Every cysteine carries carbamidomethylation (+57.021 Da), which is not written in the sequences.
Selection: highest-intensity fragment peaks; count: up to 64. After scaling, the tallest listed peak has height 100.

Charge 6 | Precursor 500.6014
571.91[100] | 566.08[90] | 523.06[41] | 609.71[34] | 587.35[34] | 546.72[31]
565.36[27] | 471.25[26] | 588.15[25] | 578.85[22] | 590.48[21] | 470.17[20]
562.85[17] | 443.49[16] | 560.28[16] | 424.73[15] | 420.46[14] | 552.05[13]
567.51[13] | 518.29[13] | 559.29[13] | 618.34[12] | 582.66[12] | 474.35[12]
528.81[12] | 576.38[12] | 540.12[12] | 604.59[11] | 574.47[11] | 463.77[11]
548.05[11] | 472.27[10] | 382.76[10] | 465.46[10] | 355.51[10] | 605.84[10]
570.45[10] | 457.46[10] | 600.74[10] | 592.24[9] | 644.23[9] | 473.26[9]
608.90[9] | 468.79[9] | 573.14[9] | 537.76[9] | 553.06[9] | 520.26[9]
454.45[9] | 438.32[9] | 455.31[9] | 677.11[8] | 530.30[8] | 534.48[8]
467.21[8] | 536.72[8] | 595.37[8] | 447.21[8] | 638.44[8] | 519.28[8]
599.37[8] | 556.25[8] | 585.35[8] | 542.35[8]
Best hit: DKKVVKLDCSIEEYKKSMAKEVQSR
Confidence: 0.90
Modified residues: only the fixed ones
Calculated monoisotopic mass: 2997.5627 Da
Matched intensity: 23%
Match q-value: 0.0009
Residues the ladder does not order: D1-V5, K6-C9, E12-K20, E21-R25
Fragment assignments:
571.91[100] [y14+++] | 566.08[90] [?] | 523.06[41] [?] | 609.71[34] [y15+++] | 587.35[34] [b10++] | 546.72[31] [?]
565.36[27] [?] | 471.25[26] [b4 or y4-H2O] | 588.15[25] [?] | 578.85[22] [?] | 590.48[21] [?] | 470.17[20] [?]
562.85[17] [?] | 443.49[16] [?] | 560.28[16] [?] | 424.73[15] [?] | 420.46[14] [?] | 552.05[13] [?]
567.51[13] [?] | 518.29[13] [?] | 559.29[13] [?] | 618.34[12] [y5] | 582.66[12] [?] | 474.35[12] [?]
528.81[12] [?] | 576.38[12] [?] | 540.12[12] [?] | 604.59[11] [?] | 574.47[11] [?] | 463.77[11] [?]
548.05[11] [?] | 472.27[10] [?] | 382.76[10] [?] | 465.46[10] [?] | 355.51[10] [?] | 605.84[10] [?]
570.45[10] [b5] | 457.46[10] [?] | 600.74[10] [?] | 592.24[9] [?] | 644.23[9] [?] | 473.26[9] [?]
608.90[9] [?] | 468.79[9] [?] | 573.14[9] [?] | 537.76[9] [?] | 553.06[9] [?] | 520.26[9] [?]
454.45[9] [?] | 438.32[9] [?] | 455.31[9] [?] | 677.11[8] [?] | 530.30[8] [?] | 534.48[8] [?]
467.21[8] [?] | 536.72[8] [?] | 595.37[8] [?] | 447.21[8] [?] | 638.44[8] [y16+++] | 519.28[8] [?]
599.37[8] [?] | 556.25[8] [?] | 585.35[8] [?] | 542.35[8] [a5]

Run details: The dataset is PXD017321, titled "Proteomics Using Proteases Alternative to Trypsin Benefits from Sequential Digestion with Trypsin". The sample was obtained from Schizosaccharomyces pombe OY26. Recorded for this sample: strain: oy26; material: whole cell lysate; extract: in-gel digest with AspN. Proteins were cut into peptides with Asp-N. Spectra were acquired by CID fragmentation; the instrument was LTQ Orbitrap Elite. Fragment masses are of low resolution, good to about 0.5 m/z.